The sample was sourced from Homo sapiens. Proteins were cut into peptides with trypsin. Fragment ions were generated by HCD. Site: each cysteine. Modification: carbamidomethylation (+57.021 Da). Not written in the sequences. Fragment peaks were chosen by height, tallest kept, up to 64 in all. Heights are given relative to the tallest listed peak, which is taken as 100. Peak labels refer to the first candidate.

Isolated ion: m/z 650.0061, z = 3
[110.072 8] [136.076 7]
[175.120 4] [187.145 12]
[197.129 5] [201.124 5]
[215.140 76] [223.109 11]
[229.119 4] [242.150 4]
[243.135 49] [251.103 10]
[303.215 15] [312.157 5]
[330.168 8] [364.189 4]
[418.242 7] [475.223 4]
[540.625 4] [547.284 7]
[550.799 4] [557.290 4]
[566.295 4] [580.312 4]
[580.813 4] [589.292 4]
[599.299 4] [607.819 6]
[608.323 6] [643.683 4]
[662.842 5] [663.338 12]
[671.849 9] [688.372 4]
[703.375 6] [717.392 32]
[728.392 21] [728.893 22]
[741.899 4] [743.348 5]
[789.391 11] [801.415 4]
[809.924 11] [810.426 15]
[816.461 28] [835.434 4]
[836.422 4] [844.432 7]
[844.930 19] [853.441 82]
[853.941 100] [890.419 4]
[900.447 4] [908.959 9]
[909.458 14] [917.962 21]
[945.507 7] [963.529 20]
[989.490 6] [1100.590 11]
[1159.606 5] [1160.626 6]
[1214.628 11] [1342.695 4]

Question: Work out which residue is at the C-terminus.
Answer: Lysine, symbol K.

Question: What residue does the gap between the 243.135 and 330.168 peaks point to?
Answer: The residue matching the gap of 87.033 is serine (S), residue mass 87.032.

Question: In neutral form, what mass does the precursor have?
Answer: (m/z − 1.00728) × 3 = 1946.996 Da.

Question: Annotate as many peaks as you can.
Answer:
- y2, 303.215
- y3, 418.242
- y4, 547.284
- y6, 717.392
- y7, 816.461
- y8, 963.529
- y9, 1100.590
- y9(2+), 550.799
- y10, 1214.628
- y10(2+), 607.819
- y11, 1342.695
- y11(2+), 671.849
- y12(2+), 728.392
- y13(2+), 809.924
- y14(2+), 853.441
- y15(2+), 917.962
- b2, 243.135
- b3, 330.168
- y11-H2O(2+), 662.842
- y11-NH3(2+), 663.338
- y13-NH3(2+), 801.415
- y14-H2O(2+), 844.432
- y14-NH3(2+), 844.930
- y15-H2O(2+), 908.959
- b3-H2O, 312.157
- b4-H2O, 475.223
- a2, 215.140
- int SY-CO, 223.109
- int LQ, 242.150
- int SY, 251.103
- int SYL, 364.189
- imm(H), 110.072
- imm(Y), 136.076
- y10(2+) M+1, 608.323
- y12(2+) M+1, 728.893
- y13(2+) M+1, 810.426
- y14(2+) M+1, 853.941
- y15-H2O(2+) M+1, 909.458

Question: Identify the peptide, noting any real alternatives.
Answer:
* LESYLQNHFVGLEDRK [99%]

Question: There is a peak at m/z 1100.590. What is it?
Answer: That's y9 at m/z 1100.590, in other words the last 9 residues (HFVGLEDRK), charge 1+.